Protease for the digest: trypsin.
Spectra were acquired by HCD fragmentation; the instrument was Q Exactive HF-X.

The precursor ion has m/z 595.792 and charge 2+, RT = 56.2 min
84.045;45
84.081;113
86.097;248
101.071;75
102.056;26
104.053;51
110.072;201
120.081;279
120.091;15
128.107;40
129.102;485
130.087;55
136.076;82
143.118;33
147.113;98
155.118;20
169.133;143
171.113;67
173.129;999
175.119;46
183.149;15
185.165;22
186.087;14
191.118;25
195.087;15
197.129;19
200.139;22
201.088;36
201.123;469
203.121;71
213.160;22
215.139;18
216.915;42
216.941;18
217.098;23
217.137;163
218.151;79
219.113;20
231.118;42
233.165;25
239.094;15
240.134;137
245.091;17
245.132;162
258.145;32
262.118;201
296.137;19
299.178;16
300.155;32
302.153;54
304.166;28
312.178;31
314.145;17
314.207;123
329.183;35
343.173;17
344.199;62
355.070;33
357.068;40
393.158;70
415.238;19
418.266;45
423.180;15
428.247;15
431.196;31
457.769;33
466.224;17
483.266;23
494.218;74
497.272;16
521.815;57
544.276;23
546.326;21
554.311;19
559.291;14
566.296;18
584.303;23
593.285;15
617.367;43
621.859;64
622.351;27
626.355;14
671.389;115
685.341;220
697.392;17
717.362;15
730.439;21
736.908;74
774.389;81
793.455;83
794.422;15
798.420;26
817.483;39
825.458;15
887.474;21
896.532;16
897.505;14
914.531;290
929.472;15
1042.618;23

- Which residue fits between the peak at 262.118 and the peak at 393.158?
  The separation is 131.040, consistent with methionine (M) at residue mass 131.040.

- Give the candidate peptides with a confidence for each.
  FNMIPFEHR
Confidence: very likely

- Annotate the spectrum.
  84.045 → imm E-H2O
86.097 → imm L/I
102.056 → imm E
104.053 → imm M
110.072 → imm H
120.081 → imm F
175.119 → y1
245.091 → b2-NH3
262.118 → b2
312.178 → y2
343.173 → y5^2
393.158 → b3
685.341 → y5
798.420 → y6
929.472 → y7
Another precursor seems to contribute: TVLMVAEKPSLAQSIAK (3+), giving y1 147.113, b2 201.123, y2 218.151, b3 314.207, y4 418.266, y5 546.326, y9 914.531, y10 1042.618